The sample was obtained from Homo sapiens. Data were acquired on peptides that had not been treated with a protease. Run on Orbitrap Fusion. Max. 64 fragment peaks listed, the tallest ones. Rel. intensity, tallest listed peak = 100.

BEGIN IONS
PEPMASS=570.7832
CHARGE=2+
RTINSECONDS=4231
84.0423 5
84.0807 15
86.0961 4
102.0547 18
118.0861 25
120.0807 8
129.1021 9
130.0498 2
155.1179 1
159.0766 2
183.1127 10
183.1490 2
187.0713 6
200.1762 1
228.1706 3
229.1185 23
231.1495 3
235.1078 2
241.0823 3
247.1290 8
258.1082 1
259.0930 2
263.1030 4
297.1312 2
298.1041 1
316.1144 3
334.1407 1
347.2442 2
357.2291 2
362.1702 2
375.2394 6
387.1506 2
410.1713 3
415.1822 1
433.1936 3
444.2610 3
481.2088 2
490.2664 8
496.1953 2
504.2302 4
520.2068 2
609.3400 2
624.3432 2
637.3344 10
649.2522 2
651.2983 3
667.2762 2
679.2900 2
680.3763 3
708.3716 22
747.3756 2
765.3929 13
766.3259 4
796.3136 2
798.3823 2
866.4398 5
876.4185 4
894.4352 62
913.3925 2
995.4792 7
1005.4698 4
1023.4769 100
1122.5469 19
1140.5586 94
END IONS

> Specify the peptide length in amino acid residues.
The peptide is 10 residues long.

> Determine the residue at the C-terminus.
V = valine.

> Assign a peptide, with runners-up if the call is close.
KVFDFAGEEV
Certainty: 99%
Next best: nothing close

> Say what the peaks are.
84.0807: imm K-NH3; 102.0547: imm E; 118.0861: y(1); 120.0807: imm F; 159.0766: internal GE-CO; 187.0713: internal GE; 200.1762: a(2); 228.1706: b(2); 229.1185: y(2)-H2O; 235.1078: internal FD-CO; 241.0823: internal EE-H2O; 247.1290: y(2); 258.1082: internal AGE; 259.0930: internal EE; 263.1030: internal FD; 298.1041: internal GEE-H2O; 316.1144: internal GEE; 334.1407: internal DFA; 347.2442: a(3); 357.2291: b(3)-H2O; 362.1702: internal VFD; 375.2394: b(3); 387.1506: internal AGEE; 410.1713: internal FDF; 415.1822: y(4)-H2O; 433.1936: y(4); 481.2088: internal FDFA; 490.2664: b(4); 504.2302: y(5); 609.3400: a(5); 637.3344: b(5); 651.2983: y(6); 680.3763: a(6); 708.3716: b(6); 747.3756: b(7)-H2O; 765.3929: b(7); 766.3259: y(7); 866.4398: a(8); 876.4185: b(8)-H2O; 894.4352: b(8); 913.3925: y(8); 995.4792: a(9); 1005.4698: b(9)-H2O; 1023.4769: b(9); 1140.5586: precursor

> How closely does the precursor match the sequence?
The theoretical m/z is 570.7822, which gives an error of +1.7 ppm.

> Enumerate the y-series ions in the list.
y1, y2, y4, y5, y6, y7 and y8.